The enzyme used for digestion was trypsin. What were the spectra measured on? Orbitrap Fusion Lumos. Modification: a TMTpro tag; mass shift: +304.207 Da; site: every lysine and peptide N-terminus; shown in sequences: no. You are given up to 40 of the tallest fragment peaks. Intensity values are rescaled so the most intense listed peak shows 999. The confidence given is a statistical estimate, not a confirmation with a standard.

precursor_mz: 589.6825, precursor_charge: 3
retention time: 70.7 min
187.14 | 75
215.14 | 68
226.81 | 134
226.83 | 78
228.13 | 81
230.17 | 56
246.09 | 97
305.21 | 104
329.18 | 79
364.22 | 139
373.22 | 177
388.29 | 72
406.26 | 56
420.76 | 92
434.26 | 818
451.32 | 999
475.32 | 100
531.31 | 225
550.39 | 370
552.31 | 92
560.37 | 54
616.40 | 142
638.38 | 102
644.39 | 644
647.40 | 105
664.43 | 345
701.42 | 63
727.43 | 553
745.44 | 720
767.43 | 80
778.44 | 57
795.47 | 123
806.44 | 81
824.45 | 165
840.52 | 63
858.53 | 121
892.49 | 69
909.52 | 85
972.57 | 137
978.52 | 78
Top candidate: EPITINMNVK (0.99)
Modifications: only the fixed ones | Calculated mass: 1766.0257 Da | Precursor mass error: -0.0 ppm | Explained intensity: 80% | Backbone bonds with an ion: 9 of 9 | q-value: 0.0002 | Observed mass: 1766.026 Da
Interpreted peaks: 187.14 (internal IT-CO) | 215.14 (internal IT) | 228.13 (internal IN) | 246.09 (internal NM) | 305.21 (intact tag) | 329.18 (internal TIN) | 406.26 (a1) | 434.26 (b1) | 451.32 (y1) | 531.31 (b2) | 550.39 (y2) | 616.40 (a3) | 644.39 (b3) | 647.40 (y3-NH3) | 664.43 (y3) | 727.43 (b4-H2O) | 745.44 (b4) | 778.44 (y4-NH3) | 795.47 (y4) | 840.52 (b5-H2O) | 858.53 (b5) | 892.49 (y5-NH3) | 909.52 (y5) | 972.57 (b6)